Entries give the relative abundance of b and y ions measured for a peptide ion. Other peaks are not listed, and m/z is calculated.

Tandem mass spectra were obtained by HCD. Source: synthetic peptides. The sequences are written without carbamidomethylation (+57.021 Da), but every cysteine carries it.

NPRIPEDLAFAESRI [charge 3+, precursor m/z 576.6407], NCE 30
132.102=4 "y1"
288.161=2 "y5++"
288.203=2 "y2"
354.195=2 "b6++"
361.695=21 "y6++"
368.204=3 "b3"
375.235=29 "y3"
397.214=2 "y7++"
411.709=35 "b7++"
468.251=36 "b8++"
481.288=10 "b4"
503.769=23 "b9++"
504.278=63 "y4"
575.315=100 "y5"
612.822=2 "b11++"
624.317=2 "y11++"
707.383=8 "b6"
722.383=100 "y6"
793.420=39 "y7"
798.910=5 "b14++"
807.436=2 "y14++"
822.410=84 "b7"
906.504=3 "y8"
935.495=25 "b8"
1006.532=52 "b9"
1021.531=3 "y9"
1153.600=2 "b10"

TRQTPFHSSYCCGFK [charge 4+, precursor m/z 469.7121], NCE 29
147.113=70 "y1"
244.135=6 "b4++"
258.156=6 "b2"
294.181=27 "y2"
336.136=6 "y5++"
351.203=57 "y3"
386.215=9 "b3"
434.725=31 "b7++"
478.241=47 "b8++"
487.262=17 "b4"
511.233=100 "y4"
521.757=62 "b9++"
573.229=14 "y9++"
603.289=32 "b10++"
671.264=38 "y5"
683.304=5 "b11++"
695.289=7 "y11++"
731.383=27 "b6"
868.442=6 "b7"
1008.391=8 "y8"

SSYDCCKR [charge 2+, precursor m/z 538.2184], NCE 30
175.071=26 "b2"
175.119=49 "y1"
312.141=12 "y4++"
369.655=21 "y5++"
451.186=100 "y6++"
453.162=6 "b4"
463.245=11 "y3"
494.702=78 "y7++"
623.275=58 "y4"
738.302=98 "y5"
901.365=69 "y6"

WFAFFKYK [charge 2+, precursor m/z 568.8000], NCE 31
147.113=16 "y1"
310.176=21 "y2"
334.155=27 "b2"
405.192=14 "b3"
438.271=19 "y3"
475.760=2 "y7++"
585.340=22 "y4"
732.408=23 "y5"
803.445=100 "y6"
950.513=47 "y7"
990.487=3 "b7"

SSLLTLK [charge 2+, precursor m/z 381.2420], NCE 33
147.113=64 "y1"
175.071=48 "b2"
260.197=66 "y2"
288.155=5 "b3"
361.245=91 "y3"
474.329=100 "y4"
587.413=87 "y5"
674.445=42 "y6"

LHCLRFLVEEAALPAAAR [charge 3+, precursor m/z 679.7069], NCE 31
175.119=7 "y1"
243.145=19 "y5++"
246.156=1 "y2"
251.150=37 "b2"
299.687=2 "y6++"
317.193=3 "y3"
340.687=2 "b5++"
388.230=6 "y4"
411.181=5 "b3"
414.221=11 "b6++"
470.763=14 "b7++"
485.283=100 "y5"
520.297=14 "b8++"
524.265=1 "b4"
584.818=16 "b9++"
598.367=19 "y6"
649.340=36 "b10++"
669.404=29 "y7"
679.377=5 "y13++"
680.366=9 "b5"
684.858=30 "b11++"
720.377=16 "b12++"
740.441=21 "y8"
757.428=3 "y14++"
776.919=2 "b13++"
813.970=9 "y15++"
827.435=3 "b6"
869.484=13 "y9"
893.985=57 "y16++"
896.482=2 "b16++"
940.519=8 "b7"
962.515=4 "y17++"
998.527=13 "y10"
1039.587=8 "b8"
1097.595=5 "y11"
1168.630=5 "b9"
1297.672=2 "b10"
1357.747=1 "y13"
1368.709=2 "b11"
1439.746=4 "b12"
1552.830=1 "b13"

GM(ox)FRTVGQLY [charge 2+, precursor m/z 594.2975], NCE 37
182.081=100 "y1"
205.064=4 "b2"
295.165=20 "y2"
480.245=4 "y4"
508.234=4 "b4"
680.361=7 "y6"
708.350=8 "b6"
765.371=14 "b7"
893.430=48 "b8"
1006.514=5 "b9"

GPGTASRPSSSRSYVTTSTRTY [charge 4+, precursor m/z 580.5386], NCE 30
155.081=8 "b2"
182.081=1 "y1"
212.103=3 "b3"
283.129=1 "y2"
313.151=2 "b4"
314.158=1 "y5++"
314.164=1 "b7++"
364.682=1 "y6++"
384.188=1 "b5"
415.206=1 "y7++"
439.230=1 "y3"
497.583=1 "b15+++"
531.266=1 "b16+++"
540.278=1 "y4"
564.944=1 "y15+++"
564.948=1 "b17+++"
571.289=1 "b12++"
616.978=1 "y16+++"
627.310=2 "y5"
627.321=2 "b7"
645.989=7 "y17+++"
669.668=21 "y18+++"
696.337=1 "b14++"
703.350=16 "y19+++"
711.355=1 "y12++"
722.358=100 "y20+++"
728.357=2 "y6"
745.871=1 "b15++"
754.708=1 "y21+++"
796.395=1 "b16++"
798.387=1 "y14++"
829.405=1 "y7"
846.913=2 "y15++"
846.919=2 "b17++"
928.473=1 "y8"

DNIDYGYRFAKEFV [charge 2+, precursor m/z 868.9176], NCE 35
118.086=6 "y1"
230.077=100 "b2"
265.155=17 "y2"
343.161=10 "b3"
394.197=1 "y3"
458.188=11 "b4"
522.292=5 "y4"
558.795=1 "y9++"
572.757=1 "b9++"
593.329=1 "y5"
621.251=1 "b5"
640.327=4 "y10++"
678.273=1 "b6"
697.841=2 "y11++"
736.844=15 "b12++"
740.398=1 "y6"
754.383=1 "y12++"
810.378=4 "b13++"
811.404=1 "y13++"
896.499=4 "y7"
997.437=4 "b8"
1059.562=3 "y8"
1116.584=16 "y9"
1144.506=2 "b9"
1215.543=6 "b10"
1279.647=12 "y10"
1343.638=4 "b11"
1394.674=6 "y11"